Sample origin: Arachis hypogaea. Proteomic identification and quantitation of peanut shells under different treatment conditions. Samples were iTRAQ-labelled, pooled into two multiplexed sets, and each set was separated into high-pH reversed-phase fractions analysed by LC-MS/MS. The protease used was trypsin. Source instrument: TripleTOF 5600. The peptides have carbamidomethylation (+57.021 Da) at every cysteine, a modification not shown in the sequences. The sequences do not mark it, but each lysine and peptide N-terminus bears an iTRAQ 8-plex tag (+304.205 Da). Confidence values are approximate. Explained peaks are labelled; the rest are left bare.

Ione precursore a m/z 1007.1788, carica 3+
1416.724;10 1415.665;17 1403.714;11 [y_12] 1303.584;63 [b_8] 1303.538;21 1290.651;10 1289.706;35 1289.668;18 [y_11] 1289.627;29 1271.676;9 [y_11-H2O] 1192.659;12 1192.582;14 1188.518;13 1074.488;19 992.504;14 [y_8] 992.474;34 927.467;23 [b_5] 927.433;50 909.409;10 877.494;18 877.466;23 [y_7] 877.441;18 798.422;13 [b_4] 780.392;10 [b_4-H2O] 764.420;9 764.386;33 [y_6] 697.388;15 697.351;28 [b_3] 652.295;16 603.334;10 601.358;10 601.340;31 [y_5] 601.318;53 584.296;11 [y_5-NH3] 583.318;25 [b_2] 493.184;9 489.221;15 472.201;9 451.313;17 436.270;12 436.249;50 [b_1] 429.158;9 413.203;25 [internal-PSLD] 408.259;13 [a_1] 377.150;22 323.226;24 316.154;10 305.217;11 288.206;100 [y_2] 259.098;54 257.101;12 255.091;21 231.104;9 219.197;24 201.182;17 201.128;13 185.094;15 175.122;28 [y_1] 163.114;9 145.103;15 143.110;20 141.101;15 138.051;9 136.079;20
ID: MFNTEFNDIAENPSLDLYPTDLR
Probability: 0.99
Formula: C127[13C]7H203N32[15N]O44S | Calculated monoisotopic mass: 3018.4588 Da | Error: +18.5 ppm | Bond coverage: 14 of 22 | Organism: Arachis hypogaea | Order not shown by the fragments: F6-D8, I9-E11, P13-L15, P19-D21